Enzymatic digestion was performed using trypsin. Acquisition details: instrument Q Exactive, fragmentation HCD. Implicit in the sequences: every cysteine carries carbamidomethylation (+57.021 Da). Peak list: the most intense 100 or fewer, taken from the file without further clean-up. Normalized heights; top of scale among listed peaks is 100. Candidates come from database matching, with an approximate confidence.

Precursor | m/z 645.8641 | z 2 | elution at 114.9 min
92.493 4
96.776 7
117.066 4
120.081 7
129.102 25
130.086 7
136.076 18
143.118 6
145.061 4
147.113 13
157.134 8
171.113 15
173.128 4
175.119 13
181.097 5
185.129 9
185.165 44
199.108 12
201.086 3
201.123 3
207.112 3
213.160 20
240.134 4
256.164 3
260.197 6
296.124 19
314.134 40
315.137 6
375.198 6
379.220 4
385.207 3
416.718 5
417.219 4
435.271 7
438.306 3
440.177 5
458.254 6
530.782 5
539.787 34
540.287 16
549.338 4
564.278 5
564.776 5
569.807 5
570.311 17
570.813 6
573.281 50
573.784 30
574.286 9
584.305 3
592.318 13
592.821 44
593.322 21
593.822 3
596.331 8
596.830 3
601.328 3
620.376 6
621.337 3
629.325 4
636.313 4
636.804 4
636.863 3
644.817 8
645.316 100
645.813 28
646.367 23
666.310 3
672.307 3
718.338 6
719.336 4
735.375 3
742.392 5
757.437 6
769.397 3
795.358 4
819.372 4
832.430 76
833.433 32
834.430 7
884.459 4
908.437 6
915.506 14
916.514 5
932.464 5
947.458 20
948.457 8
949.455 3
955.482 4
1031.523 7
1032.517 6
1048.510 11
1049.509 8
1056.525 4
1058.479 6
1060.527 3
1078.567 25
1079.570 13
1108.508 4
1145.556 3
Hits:
1) VIYGTHAAAFLK, probability 99%
Chemical formula: C62H95N15O15 | Monoisotopic mass: 1289.7132 Da | Precursor mass error: +0.3 ppm | Matched intensity: 27% | Backbone bonds with an ion: 9 of 11 | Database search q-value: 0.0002 | Measured neutral mass: 1289.714 Da | Stretches of unproven order: G4-T5
Ions assigned: 120.081 = Imm-F | 129.102 = y1-H2O | 130.086 = y1-NH3 | 136.076 = Imm-Y | 147.113 = y1 | 185.165 = a2 | 213.160 = b2 | 260.197 = y2 | 379.220 = y7(2+) | 458.254 = y9(2+) | 530.782 = y10-H2O(2+) | 539.787 = y10(2+) | 540.287 = y10(2+) M+1 | 549.338 = y5 | 596.331 = y11(2+) | 596.830 = y11(2+) M+1 | 620.376 = y6 | 636.863 = precursor-H2O(2+) | 742.392 = b7 | 757.437 = y7 | 884.459 = b9 | 915.506 = y9 | 916.514 = y9 M+1 | 1031.523 = b10 | 1078.567 = y10 | 1079.570 = y10 M+1
Likely co-fragmented peptide: ALAELESDGLM[Oxidation]K, 2+, precursor 646.82. Ions: 185.129 = b2 | 256.164 = b3 | 385.207 = b4 | 666.310 = y6 | 795.358 = y7 | 908.437 = y8